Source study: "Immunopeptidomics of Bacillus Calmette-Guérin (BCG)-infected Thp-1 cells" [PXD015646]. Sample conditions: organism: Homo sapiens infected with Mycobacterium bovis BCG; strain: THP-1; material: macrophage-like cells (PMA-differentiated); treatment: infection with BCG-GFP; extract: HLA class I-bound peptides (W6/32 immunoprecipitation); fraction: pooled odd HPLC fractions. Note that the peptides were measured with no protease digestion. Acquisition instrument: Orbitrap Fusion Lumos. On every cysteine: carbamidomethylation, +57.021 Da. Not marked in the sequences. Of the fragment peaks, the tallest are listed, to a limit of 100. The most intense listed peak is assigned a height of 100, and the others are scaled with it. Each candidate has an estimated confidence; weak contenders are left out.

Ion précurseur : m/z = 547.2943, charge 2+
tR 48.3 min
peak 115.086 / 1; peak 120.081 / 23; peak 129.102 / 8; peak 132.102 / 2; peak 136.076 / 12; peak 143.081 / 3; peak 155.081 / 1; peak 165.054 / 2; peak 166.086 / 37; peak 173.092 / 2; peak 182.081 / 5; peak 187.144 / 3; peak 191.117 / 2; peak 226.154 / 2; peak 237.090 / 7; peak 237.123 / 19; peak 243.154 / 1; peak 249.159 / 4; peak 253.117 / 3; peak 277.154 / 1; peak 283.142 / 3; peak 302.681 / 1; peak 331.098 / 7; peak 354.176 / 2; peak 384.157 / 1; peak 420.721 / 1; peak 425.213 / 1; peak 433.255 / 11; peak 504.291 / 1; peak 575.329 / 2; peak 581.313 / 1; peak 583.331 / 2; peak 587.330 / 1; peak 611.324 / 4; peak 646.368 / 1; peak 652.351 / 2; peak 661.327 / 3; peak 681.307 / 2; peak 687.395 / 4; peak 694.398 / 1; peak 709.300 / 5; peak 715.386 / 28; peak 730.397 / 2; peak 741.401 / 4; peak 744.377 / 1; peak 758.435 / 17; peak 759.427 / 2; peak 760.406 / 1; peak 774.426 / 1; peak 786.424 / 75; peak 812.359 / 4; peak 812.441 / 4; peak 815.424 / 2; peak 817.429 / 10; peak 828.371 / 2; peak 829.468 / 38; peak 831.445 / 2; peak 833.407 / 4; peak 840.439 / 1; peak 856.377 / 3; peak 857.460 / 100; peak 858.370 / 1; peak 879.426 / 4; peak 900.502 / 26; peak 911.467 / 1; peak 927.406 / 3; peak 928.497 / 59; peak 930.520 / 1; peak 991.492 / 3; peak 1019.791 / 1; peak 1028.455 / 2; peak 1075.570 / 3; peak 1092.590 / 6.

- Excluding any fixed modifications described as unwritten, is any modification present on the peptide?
  No modifications to list.

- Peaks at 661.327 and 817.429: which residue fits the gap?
  Taking the difference yields 156.102, in agreement with arginine (R), residue mass 156.101.

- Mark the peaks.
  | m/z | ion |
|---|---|
| 166.086 | y1 +F |
| 237.123 | y2 +A |
| 661.327 | y7 |
| 817.429 | y8 +R |
| 930.520 | y9 +L |
| 277.154 | b2 +YL |
| 433.255 | b3 +R |
| 587.330 | b5 +PG |
| 715.386 | b6 +Q |
| 786.424 | b7 +A |
| 857.460 | b8 +A |
| 928.497 | b9 +A |
| 840.439 | b8-NH3 |
| 420.721 | b8-NH3++ |
| 911.467 | b9-NH3 |
| 249.159 | a2 |
| 687.395 | a6 |
| 829.468 | a8 |
| 900.502 | a9 |
| 115.086 | AA-CO internal |
| 143.081 | AA internal |
| 155.081 | PG internal |
| 283.142 | PGQ internal |
| 354.176 | PGQA internal |
| 425.213 | PGQAA internal |
| 120.081 | Imm-F |
| 136.076 | Imm-Y |

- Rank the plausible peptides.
  1. YLRPGQAAAF - 99%